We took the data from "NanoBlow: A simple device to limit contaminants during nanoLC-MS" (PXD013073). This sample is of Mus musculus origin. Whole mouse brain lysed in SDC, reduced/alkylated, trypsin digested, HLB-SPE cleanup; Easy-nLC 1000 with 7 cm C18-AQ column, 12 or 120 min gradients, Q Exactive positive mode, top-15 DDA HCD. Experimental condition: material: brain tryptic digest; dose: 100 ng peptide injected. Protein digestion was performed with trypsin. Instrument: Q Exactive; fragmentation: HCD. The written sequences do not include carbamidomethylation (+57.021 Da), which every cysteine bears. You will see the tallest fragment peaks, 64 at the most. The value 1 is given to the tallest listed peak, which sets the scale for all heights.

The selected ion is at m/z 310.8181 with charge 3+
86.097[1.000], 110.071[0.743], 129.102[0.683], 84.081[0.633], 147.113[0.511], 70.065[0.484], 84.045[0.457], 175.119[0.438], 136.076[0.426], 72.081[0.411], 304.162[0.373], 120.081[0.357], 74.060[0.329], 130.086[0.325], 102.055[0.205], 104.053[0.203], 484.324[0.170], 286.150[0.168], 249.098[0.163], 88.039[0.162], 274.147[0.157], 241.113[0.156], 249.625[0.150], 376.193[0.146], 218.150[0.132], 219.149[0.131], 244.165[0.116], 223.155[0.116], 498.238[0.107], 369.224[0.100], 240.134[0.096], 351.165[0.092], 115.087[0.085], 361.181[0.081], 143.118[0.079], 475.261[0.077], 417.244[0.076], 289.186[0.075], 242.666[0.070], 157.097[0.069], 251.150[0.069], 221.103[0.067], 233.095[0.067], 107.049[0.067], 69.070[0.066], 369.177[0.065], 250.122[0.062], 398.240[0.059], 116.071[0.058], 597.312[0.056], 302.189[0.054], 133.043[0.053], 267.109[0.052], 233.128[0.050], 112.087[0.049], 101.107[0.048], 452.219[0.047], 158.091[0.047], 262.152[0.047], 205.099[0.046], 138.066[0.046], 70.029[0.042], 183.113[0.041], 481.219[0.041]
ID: TTMVHGER
Reliability: 90%
Formula: C37H63N13O13S
Calculated mass: 929.4389 Da
Error: -6.9 ppm
Intensity explained: 34%
Bonds covered: 5 of 7
Observed mass: 929.432 Da
Order not fixed by the main ion series: T1-M3
Explained peaks: y1 at 175.119, y2 at 304.162, y3 at 361.181, y4 at 498.238, y4++ at 249.625, y5 at 597.312, y1-NH3 at 158.091, y2-H2O at 286.150, y4-NH3 at 481.219, y4-NH3++ at 241.113, a1 at 74.060, immonium V at 72.081, immonium E-H2O at 84.045, immonium E at 102.055, immonium M at 104.053, immonium H at 110.071, immonium R-NH3 at 112.087